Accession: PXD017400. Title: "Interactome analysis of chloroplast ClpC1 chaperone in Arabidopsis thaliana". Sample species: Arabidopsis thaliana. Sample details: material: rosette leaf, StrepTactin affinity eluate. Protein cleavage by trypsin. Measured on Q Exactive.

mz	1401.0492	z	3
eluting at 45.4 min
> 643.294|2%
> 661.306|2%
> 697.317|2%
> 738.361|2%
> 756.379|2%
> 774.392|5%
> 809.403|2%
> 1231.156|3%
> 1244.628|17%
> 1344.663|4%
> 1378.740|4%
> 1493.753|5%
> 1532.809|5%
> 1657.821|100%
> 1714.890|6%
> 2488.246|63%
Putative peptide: SLTETELLPITEADSIPSASGVYAVYDKSDELQFVGISR [0.60]
Assignments:
mz,ion
1657.821,y_31^2+
2488.246,y_23
1244.628,y_23^2+
1493.753,y_13
774.392,b_7
1378.740,y_12
661.306,b_6
643.294,b_6-H2O
756.379,b_7-H2O